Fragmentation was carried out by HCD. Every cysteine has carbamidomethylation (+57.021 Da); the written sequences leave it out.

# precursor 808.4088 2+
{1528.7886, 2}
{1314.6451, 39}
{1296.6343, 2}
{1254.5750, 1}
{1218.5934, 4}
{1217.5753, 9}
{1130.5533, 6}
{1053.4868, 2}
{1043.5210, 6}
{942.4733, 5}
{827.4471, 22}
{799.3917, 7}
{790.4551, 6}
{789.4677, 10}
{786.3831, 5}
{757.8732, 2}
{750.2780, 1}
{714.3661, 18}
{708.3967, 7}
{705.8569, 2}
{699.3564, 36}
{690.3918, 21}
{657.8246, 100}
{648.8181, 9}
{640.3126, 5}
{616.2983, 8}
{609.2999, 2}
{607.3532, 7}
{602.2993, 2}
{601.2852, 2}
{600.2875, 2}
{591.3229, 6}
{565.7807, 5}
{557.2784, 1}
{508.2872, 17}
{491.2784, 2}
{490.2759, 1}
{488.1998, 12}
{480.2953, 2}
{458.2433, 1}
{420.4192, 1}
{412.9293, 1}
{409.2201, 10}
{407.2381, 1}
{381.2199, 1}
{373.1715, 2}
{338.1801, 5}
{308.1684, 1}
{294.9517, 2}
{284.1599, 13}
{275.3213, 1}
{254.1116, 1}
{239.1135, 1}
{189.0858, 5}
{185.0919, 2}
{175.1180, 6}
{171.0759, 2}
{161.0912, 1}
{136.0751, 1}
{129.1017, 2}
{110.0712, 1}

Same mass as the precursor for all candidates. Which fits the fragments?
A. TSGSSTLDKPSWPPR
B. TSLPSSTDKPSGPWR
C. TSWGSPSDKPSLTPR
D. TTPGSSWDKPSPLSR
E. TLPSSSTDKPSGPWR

B, TSLPSSTDKPSGPWR. Ion matches (b and y): 4 for A, 16 for B, 4 for C, 2 for D and 12 for E.

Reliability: confident
Peak assignments: 175.1180 (y1); 458.2433 (y3); 602.2993 (y5); 699.3564 (y6); 827.4471 (y7); 942.4733 (y8); 1043.5210 (y9); 1130.5533 (y10); 565.7807 (y10++); 1217.5753 (y11); 609.2999 (y11++); 1314.6451 (y12); 657.8246 (y12++); 714.3661 (y13++); 757.8732 (y14++); 189.0858 (b2); 557.2784 (y10-NH3++); 600.2875 (y11-H2O++); 1296.6343 (y12-H2O); 648.8181 (y12-H2O++); 705.8569 (y13-NH3++); 171.0759 (b2-H2O); 284.1599 (b3-H2O); 381.2199 (b4-H2O); 161.0912 (a2); 799.3917 (parent-H2O++); 185.0919 (int PS); 373.1715 (int PSST); 488.1998 (int PSSTD)